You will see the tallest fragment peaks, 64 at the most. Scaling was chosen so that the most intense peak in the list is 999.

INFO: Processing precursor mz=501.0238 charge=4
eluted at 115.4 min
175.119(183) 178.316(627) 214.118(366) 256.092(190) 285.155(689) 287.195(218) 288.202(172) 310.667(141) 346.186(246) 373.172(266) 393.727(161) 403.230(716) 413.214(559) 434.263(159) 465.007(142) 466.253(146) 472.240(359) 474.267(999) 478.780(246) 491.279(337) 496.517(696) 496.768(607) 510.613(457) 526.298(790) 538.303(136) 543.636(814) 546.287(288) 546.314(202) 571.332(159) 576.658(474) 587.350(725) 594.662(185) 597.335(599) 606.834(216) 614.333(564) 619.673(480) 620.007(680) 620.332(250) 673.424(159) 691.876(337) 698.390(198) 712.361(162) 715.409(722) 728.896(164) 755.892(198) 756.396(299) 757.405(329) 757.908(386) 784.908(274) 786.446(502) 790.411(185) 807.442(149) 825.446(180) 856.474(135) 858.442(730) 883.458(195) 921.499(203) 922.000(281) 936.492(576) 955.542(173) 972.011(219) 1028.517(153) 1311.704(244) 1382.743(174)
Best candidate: GSEVVGMIHTLLGAEGFRK
Match probability: 45%
Other contenders: GSEVVGMLHTLLGAEGFRK (prob. 45%)
The sequence fits with Ile and with Leu.
Precursor neutral mass: 2000.066 Da
Assignments, taking the likeliest candidate:
mz,ion
543.636,y15^3+
858.442,c17^2+
496.517,precursor-18^4+
620.007,y17^3+ M+1
496.768,precursor-17^4+
936.492,c18^2+
614.333,z17^3+
619.673,y17^3+
576.658,y16^3+
510.613,y14^3+
757.908,z14^2+ M+1
472.240,b5
691.876,c14^2+
757.405,z14^2+
756.396,c15^2+
546.287,c6
784.908,c16^2+
373.172,b4
620.332,z5
346.186,z6^2+
1311.704,c13
287.195,z2
606.834,z11^2+
546.314,y10^2+
256.092,b3-18
790.411,c8
1382.743,c14
288.202,z2+1
728.896,z13^2+
434.263,z3
1028.517,c10
465.007,y17^4+
310.667,z5^2+
538.303,z10^2+
856.474,z16^2+

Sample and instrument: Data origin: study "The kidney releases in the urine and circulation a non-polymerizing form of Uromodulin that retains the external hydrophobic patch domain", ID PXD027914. Conditions of this sample: organism: Homo sapiens; method: Orbitrap Fusion Lumos, trypsin digest, EThcD. The protease used was trypsin. The fragments were produced by EThcD.